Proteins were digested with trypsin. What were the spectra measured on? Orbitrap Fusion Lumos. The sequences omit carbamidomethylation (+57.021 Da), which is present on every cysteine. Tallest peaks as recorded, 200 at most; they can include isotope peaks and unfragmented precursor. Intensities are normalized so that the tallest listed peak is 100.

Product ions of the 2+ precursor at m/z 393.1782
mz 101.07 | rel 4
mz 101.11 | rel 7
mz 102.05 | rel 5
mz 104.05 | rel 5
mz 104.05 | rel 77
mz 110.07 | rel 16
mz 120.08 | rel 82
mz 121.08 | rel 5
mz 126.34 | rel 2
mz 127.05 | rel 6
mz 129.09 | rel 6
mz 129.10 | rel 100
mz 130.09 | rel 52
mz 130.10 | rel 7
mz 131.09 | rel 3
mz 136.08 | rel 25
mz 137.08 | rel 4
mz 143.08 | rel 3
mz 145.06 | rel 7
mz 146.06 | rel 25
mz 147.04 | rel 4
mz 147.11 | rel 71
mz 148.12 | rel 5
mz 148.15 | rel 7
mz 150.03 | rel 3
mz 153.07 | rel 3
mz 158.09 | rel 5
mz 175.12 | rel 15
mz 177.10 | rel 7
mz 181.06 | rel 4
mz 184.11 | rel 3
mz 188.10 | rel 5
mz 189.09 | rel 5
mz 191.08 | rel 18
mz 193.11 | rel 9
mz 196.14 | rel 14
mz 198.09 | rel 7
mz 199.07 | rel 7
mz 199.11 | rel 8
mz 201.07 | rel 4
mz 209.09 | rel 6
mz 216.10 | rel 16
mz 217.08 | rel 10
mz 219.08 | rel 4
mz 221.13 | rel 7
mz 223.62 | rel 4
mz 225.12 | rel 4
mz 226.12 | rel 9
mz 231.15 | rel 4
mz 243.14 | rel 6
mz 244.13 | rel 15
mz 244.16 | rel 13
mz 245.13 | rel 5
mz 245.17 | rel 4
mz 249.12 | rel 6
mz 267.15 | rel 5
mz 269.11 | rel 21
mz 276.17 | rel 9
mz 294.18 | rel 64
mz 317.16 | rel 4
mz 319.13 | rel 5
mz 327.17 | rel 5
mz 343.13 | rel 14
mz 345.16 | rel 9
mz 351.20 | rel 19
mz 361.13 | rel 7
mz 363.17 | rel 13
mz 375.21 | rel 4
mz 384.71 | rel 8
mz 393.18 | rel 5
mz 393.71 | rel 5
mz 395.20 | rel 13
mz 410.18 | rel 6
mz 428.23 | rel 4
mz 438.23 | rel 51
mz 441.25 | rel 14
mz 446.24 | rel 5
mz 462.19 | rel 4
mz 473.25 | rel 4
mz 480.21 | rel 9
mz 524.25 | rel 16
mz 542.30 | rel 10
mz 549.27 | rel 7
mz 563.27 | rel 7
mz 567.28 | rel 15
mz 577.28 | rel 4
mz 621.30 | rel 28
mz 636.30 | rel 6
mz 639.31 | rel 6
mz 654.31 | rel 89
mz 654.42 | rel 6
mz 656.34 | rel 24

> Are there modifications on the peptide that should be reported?
Negative.

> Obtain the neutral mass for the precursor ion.
Using (m/z − 1.00728) × 2, the mass is 784.342 Da.

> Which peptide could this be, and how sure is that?
  MSESGFK [99%]

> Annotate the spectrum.
147.11 [y1], 294.18 [y2], 351.20 [y3], 438.23 [y4], 567.28 [y5], 654.31 [y6], 219.08 [b2], 129.10 [y1-18], 130.09 [y1-17], 276.17 [y2-18], 549.27 [y5-18], 636.30 [y6-18], 201.07 [b2-18], 191.08 [a2], 127.05 [int(SG-18)], 145.06 [int(SG)], 189.09 [int(SE-28)], 199.07 [int(SE-18)], 217.08 [int(SE)], 361.13 [int(SESG)], 101.11 [K immonium], 102.05 [E immonium], 104.05 [M immonium], 120.08 [F immonium], 121.08 [F immonium iso1], 130.10 [y1-18 iso1], 131.09 [y1-17 iso1], 148.12 [y1 iso1]

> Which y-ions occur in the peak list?
y1, y2, y3, y4, y5 and y6.

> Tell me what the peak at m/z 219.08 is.
For m/z 219.08, the assignment is b2: the first 2 residues (MS), charge 1+.

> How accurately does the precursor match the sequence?
Computed m/z 393.1785, giving -0.9 ppm error.

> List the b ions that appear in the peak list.
b2.